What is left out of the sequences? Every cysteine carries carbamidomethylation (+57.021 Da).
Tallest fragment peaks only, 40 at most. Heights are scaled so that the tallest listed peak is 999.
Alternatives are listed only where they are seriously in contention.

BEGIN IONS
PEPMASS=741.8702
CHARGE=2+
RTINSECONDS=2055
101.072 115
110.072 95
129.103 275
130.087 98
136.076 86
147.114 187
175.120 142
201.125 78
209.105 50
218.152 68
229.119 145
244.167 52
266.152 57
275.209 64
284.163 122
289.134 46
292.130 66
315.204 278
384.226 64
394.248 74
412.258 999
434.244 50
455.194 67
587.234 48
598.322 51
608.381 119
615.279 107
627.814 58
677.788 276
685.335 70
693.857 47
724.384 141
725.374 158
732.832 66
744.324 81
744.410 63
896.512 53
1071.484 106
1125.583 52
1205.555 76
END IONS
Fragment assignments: {"147.114": "y1 +K", "218.152": "y2 +A", "315.204": "y3 +P", "412.258": "y4 +P", "608.381": "y6 +PV", "896.512": "y8 +CK", "1125.583": "y10 +ND", "627.814": "y11^2+ +E", "685.335": "y12^2+ +D", "229.119": "b2 +LD", "587.234": "b5 +END", "1071.484": "b9", "129.103": "y1-H2O", "130.087": "y1-NH3", "394.248": "y4-H2O", "201.125": "a2", "266.152": "int PPA", "289.134": "int CK"}
Shortlist:
#1 LDENDCKPVPPAK, probability 99%
Elemental formula: C63H103N17O22S; Calculated monoisotopic mass: 1481.7184 Da; Intensity explained: 58%; Taxon: Candida albicans; Termini: one end was not made by the enzyme

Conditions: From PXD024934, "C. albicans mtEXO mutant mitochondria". Taxonomy: Candida albicans. Experimental condition: material: isolated mitochondria; extract: FASP trypsin digest. Proteins were cut into peptides with trypsin. For these measurements the instrument was LTQ Orbitrap Elite and fragmentation was done by HCD.